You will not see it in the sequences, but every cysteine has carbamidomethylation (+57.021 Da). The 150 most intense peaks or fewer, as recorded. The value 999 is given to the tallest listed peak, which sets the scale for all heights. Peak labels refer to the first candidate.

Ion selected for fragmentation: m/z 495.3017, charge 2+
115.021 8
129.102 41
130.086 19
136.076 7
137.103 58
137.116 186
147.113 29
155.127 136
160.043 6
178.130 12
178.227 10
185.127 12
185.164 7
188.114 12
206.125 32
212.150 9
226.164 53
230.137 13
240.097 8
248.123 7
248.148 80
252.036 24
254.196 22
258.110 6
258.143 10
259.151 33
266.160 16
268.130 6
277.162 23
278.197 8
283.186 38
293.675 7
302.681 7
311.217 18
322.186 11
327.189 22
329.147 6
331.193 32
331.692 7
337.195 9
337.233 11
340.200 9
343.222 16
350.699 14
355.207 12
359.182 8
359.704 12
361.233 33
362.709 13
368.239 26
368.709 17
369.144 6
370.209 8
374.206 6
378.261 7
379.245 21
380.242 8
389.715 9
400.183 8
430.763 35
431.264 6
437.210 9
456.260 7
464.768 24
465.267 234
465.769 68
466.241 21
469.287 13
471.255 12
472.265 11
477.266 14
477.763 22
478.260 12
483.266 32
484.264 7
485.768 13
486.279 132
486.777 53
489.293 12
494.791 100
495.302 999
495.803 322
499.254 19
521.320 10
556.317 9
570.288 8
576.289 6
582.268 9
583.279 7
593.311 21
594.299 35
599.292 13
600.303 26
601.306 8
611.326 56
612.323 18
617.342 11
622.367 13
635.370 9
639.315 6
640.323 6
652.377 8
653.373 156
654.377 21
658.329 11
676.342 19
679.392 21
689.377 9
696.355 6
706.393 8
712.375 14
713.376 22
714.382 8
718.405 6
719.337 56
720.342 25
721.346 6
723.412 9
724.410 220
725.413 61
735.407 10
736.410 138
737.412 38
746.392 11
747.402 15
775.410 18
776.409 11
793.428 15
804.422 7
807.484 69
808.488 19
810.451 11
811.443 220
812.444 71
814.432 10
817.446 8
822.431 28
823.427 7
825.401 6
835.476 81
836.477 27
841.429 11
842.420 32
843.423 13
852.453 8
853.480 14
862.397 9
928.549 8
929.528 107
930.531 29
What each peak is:
- y1, 155.127
- y2, 226.164
- y3, 283.186
- y7, 653.373
- y7^2+, 327.189
- y9, 853.480
- b3, 337.233
- b9, 835.476
- y1-H2O, 137.116
- y3-NH3, 266.160
- b8-NH3^2+, 374.206
- a9, 807.484
- p^2+, 495.302
- p^2+ iso1, 495.803
- y7 iso1, 654.377
- a9 iso1, 808.488
- b9 iso1, 836.477
Rank 1: K[Label:13C(6)15N(2)]LSVDVGGAK[Label:13C(6)15N(2)]
Confidence in the match: 0.95
Theoretical neutral mass: 988.5888 Da; Explained intensity: 40%; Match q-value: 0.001; Protein's organism: Homo sapiens

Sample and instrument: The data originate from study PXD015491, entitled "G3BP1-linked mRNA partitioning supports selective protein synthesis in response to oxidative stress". The sample was prepared from Homo sapiens. Recorded for this sample: strain: PC-3; material: cells; extract: streptavidin pull-down of APEX-biotinylated proteins; silac mix: light empty-vector APEX control and heavy APEX-G3BP1. enzyme=trypsin. Peptides were fragmented with HCD and the spectra were recorded on Orbitrap Fusion Lumos.